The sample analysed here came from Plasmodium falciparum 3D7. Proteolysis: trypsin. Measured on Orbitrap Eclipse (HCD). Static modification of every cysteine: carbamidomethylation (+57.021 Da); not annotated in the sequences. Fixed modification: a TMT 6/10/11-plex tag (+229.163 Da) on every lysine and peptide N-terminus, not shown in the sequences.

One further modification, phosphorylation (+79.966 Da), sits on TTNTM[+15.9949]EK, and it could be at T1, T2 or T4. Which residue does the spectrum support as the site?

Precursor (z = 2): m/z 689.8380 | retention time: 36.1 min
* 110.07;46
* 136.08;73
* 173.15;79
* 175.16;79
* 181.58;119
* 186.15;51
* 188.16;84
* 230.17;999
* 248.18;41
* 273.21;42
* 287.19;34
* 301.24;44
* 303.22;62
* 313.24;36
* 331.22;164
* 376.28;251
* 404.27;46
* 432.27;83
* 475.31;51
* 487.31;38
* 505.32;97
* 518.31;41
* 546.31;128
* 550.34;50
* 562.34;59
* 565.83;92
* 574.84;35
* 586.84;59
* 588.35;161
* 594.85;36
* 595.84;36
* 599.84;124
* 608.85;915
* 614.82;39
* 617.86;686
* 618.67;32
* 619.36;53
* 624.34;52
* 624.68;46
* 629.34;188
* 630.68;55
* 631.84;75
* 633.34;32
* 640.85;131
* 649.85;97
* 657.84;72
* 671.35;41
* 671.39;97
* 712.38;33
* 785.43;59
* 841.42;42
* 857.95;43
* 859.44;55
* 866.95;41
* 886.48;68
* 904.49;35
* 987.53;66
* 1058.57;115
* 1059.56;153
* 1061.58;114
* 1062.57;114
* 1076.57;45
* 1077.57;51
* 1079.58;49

The site is T4: TTNT[+79.9663]M[+15.9949]EK. Evidence: b2 at 432.27 and b3 at 546.31. Fits T4. Does not fit T2. Modification at T4 explains b1 at 331.22, b2 at 432.27 and b3 at 546.31; modification at T1 does not.

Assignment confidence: 0.99
Identified fragments:
m/z 376.28: y1
m/z 505.32: y2
m/z 331.22: b1
m/z 432.27: b2
m/z 546.31: b3
m/z 487.31: y2-H2O
m/z 588.35: y3-CH4SO
m/z 629.34: b4-H3PO4
m/z 303.22: a1
m/z 404.27: a2
m/z 518.31: a3
m/z 640.85: precursor-H3PO4++
m/z 657.84: precursor-CH4SO++
m/z 230.17: intact tag